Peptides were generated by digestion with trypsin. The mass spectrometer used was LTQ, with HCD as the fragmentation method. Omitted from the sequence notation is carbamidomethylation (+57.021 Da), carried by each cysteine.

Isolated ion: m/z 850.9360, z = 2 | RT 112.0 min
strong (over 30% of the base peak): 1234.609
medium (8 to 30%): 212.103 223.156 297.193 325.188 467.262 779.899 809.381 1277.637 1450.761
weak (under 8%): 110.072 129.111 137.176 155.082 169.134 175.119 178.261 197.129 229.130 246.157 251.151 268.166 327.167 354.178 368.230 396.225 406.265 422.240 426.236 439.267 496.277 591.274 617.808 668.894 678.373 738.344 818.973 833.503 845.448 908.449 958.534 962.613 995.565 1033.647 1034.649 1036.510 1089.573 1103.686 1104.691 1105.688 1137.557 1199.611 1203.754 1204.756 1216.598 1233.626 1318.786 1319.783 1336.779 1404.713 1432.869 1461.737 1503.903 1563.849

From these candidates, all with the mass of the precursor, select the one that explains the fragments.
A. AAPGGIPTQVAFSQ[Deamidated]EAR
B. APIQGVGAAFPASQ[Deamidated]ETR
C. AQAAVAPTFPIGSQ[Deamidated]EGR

A, sequence AAPGGIPTQVAFSQ[Deamidated]EAR. Matched b and y ions stand at 15 for A, 4 for B and 1 for C.

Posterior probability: 0.95
Ions assigned: 1234.609 = y11, 325.188 = int. PGGI, 212.103 = int. PGG, 779.899 = y15++, 809.381 = y7, 467.262 = b6, 439.267 = a6, 617.808 = y11++, 908.449 = y8, 268.166 = int. GIP, 229.130 = y2-NH3, 354.178 = b5, 175.119 = y1, 1137.557 = y10, 1036.510 = y9, 738.344 = y6, 246.157 = y2, 1216.598 = y11-H2O, 591.274 = y5, 1461.737 = y14, 1404.713 = y13, 155.082 = int. PG, 327.167 = int. PTQ, 422.240 = int. PGGIP, 426.236 = int. PTQV